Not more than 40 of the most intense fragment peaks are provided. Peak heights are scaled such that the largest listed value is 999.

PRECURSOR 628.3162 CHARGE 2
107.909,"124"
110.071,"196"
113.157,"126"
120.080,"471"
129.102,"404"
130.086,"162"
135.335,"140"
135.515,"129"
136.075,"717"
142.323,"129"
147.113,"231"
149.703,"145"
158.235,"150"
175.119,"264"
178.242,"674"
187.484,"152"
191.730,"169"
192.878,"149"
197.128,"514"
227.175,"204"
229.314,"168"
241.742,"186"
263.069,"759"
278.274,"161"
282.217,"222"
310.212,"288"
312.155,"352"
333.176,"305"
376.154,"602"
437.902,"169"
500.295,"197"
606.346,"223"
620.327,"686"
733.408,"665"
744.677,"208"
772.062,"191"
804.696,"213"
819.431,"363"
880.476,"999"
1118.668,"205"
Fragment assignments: 120.080 = immonium F; 129.102 = y1-H2O; 130.086 = y1-NH3; 147.113 = y1; 263.069 = b2; 312.155 = b3-CH4SO; 333.176 = y3; 376.154 = b3; 620.327 = y6; 733.408 = y7; 880.476 = y8
What it could be:
- M(+15.99)DIFLSSLGEK (prob. 99%)
Modifications: oxidation on M1 | Elemental formula: C55H90N12O19S | Calculated monoisotopic mass: 1254.6166 Da | Error: +1.0 ppm | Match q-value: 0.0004 | Precursor neutral mass: 1254.618 Da

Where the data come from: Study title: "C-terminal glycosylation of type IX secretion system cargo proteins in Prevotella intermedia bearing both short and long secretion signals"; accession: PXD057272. Source species: Prevotella intermedia ATCC 25611 = DSM 20706. The sample: strain: ATCC 25611; medium: brain-heart infusion and tryptic soy broth with hemin, vitamin K and cysteine; time: 24 h growth. Digestion was done with trypsin. Data acquired on Orbitrap Fusion Lumos.